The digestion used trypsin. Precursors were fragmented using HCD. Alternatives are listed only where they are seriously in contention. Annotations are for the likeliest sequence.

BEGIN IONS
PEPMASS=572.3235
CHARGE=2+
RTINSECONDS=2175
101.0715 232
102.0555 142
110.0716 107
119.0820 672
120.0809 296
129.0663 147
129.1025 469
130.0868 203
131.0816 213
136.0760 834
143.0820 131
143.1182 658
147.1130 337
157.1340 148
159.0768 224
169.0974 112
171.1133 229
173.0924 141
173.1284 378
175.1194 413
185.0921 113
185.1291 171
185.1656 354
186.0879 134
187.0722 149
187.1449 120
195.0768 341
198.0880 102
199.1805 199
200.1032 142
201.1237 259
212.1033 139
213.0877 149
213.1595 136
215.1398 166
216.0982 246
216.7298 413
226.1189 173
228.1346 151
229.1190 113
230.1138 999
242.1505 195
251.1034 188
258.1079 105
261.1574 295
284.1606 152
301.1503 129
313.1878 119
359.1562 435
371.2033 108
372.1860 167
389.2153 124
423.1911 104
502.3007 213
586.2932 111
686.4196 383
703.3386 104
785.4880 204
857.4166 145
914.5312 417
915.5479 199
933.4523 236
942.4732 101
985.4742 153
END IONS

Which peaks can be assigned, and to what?
147.1130: y1
261.1574: y2
389.2153: y3
502.3007: y4
686.4196: y6
785.4880: y7
914.5312: y8
230.1138: b2
359.1562: b3
129.1025: y1-H2O
130.0868: y1-NH3
371.2033: y3-H2O
372.1860: y3-NH3
212.1033: b2-H2O
213.0877: b2-NH3
313.1878: internal ALQ
101.0715: Imm-Q
102.0555: Imm-E

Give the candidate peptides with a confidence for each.
TQEVIALQNK
Reliability: almost certain

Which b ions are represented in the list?
b2 and b3.

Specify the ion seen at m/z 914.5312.
Peak m/z 914.5312 -> y8: the last 8 residues (EVIALQNK), charge 1+.